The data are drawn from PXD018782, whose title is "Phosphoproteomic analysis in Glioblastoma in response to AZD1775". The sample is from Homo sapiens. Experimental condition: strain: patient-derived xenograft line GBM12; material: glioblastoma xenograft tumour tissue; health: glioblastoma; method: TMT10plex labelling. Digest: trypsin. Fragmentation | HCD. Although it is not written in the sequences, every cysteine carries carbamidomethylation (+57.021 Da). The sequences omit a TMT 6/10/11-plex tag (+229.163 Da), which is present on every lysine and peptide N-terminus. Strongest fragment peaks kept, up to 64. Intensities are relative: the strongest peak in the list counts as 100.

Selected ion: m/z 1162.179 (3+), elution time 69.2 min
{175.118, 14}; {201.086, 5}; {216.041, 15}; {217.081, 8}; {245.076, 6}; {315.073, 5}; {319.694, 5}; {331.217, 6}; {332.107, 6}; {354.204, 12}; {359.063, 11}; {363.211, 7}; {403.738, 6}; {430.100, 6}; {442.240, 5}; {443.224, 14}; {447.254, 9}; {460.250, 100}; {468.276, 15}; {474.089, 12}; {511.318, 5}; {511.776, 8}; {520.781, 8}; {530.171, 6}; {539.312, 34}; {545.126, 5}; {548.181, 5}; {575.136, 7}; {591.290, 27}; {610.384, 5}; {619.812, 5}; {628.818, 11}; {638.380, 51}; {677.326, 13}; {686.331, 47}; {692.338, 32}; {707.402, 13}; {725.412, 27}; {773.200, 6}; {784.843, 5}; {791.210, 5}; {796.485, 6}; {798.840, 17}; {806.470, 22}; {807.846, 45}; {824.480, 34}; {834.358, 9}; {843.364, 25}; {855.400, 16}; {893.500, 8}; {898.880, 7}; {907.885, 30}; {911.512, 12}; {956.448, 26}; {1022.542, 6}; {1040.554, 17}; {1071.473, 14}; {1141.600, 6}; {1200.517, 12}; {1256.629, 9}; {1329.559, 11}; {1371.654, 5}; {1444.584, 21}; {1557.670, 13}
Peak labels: 175.12 = y1+, 201.09 = int. AE, 216.04 = Imm-Y(ph), 217.08 = int. SE, 245.08 = int. DE, 315.07 = int. Y[+79.9663]A, 319.69 = b4++, 331.22 = b1+, 332.11 = int. TDD, 354.20 = b5-H2O++, 359.06 = int. DY[+79.9663], 363.21 = b5++, 403.74 = b6-H2O++, 430.10 = int. DY[+79.9663]A, 442.24 = y4-H2O+, 443.22 = y4-NH3+, 447.25 = b7-H2O++, 460.25 = y4+, 468.28 = b2+, 474.09 = int. DDY[+79.9663], 511.32 = a3+, 511.78 = b8-H2O++, 520.78 = b8++, 539.31 = b3+, 545.13 = int. DDY[+79.9663]A, 575.14 = int. TDDY[+79.9663], 591.29 = y5+, 610.38 = a4+, 619.81 = b10-H2O++, 628.82 = b10++, 638.38 = b4+, 677.33 = b11-H2O++, 686.33 = b11++, 692.34 = y6+, 707.40 = b5-H2O+, 725.41 = b5+, 796.49 = a6+, 798.84 = b12-H2O++, 806.47 = b6-H2O+, 807.85 = b12++, 824.48 = b6+, 834.36 = b13-H2O++, 843.36 = b13++, 855.40 = y7+, 893.50 = b7-H2O+, 898.88 = b14-H2O++, 907.89 = b14++, 911.51 = b7+, 956.45 = y8+, 1022.54 = b8-H2O+, 1040.55 = b8+, 1071.47 = y9+, 1141.60 = b9+, 1200.52 = y10+, 1256.63 = b10+, 1329.56 = y11+, 1371.65 = b11+, 1444.58 = y12+, 1557.67 = y13+
Peptide call: THAVSVSETDDY[+79.9663]AEIIDEEDTYTMPSTR
Confidence: secure, 99%
Share of listed intensity explained: 97%
Source protein: Focal adhesion kinase 1 (PTK2, Q05397)